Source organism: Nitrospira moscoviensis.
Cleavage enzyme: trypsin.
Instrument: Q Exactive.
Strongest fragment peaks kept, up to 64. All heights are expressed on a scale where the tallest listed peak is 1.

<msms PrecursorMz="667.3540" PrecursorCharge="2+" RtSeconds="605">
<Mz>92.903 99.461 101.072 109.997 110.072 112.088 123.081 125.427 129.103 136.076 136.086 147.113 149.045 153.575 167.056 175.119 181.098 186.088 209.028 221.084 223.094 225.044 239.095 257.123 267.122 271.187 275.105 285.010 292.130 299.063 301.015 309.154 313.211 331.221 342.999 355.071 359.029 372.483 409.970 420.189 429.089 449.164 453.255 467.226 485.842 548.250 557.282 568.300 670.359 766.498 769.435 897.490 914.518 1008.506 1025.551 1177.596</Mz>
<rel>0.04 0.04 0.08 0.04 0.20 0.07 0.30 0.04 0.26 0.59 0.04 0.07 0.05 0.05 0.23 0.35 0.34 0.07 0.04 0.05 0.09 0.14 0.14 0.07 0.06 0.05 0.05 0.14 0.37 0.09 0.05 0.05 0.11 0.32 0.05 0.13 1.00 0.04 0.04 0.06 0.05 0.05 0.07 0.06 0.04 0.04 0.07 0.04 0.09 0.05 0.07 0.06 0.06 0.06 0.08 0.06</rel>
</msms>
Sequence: YQQGAVIAGDRR
Chance of being right: 90%
Modified residues: none | Elemental formula: C56H92N20O18 | Precursor mass error: +2.7 ppm | Intensity explained: 37% | Bond coverage: 5 of 11 | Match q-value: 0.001 | Protein match: Proteasome subunit beta (prcB, A0A0K2GG69) | Organism: Nitrospira moscoviensis | Residues the ladder does not order: Y1-Q2, G4-A5, V6-D10
Ions assigned:
imm. Q: 101.07
imm. R-NH3: 112.09
imm. Y: 136.08
y1: 175.12
int QGA: 257.12
b2-NH3: 275.11
b2: 292.13
y2-H2O: 313.21
y2: 331.22
b3: 420.19
b5: 548.25
y5-NH3: 557.28
y6-NH3: 670.36
y7-NH3: 769.44
y9-NH3: 897.49
y9: 914.52
y10-NH3: 1025.55